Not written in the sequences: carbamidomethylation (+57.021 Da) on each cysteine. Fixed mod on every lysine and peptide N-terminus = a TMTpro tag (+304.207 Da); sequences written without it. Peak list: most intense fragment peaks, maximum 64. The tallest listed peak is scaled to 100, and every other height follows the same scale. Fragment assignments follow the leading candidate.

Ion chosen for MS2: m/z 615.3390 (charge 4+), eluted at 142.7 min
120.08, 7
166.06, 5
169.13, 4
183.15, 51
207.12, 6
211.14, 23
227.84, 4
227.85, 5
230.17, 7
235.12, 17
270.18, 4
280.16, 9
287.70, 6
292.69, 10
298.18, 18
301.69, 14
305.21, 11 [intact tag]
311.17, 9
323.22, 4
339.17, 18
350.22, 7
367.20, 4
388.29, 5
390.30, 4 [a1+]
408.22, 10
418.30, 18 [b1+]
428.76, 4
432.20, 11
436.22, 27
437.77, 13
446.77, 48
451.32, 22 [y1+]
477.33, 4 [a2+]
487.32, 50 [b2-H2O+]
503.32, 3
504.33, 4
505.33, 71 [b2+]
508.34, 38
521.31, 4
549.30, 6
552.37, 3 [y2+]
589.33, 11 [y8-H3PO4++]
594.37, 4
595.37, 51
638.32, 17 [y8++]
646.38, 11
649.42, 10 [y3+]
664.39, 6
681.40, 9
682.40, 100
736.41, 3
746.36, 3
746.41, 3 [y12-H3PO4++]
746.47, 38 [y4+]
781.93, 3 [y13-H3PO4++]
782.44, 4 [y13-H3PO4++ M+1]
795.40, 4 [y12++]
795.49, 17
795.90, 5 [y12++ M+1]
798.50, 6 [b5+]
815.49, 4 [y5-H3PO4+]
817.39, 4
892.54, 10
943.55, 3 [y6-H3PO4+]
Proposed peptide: LSPPVASGGIPHQS[Phospho]PPTK
ID confidence: high, 99%
Modifications: phosphorylation on S14; Mass error: -0.4 ppm; Explained intensity: 32%; Bond coverage: 9 of 17; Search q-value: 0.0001; Source protein: Msx2-interacting protein (SPEN, Q96T58); Protein positions: 2480-2497; Species: Homo sapiens; Stretches of unproven order: P3-V5, S7-I10, P11-S14

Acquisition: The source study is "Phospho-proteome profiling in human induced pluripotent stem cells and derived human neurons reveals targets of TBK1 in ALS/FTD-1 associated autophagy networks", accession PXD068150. Sampled organism(s): Homo sapiens. Recorded for this sample: method: TMTpro 18-plex, Orbitrap HCD MS2. The proteins were cleaved with trypsin. Ion dissociation was performed by HCD.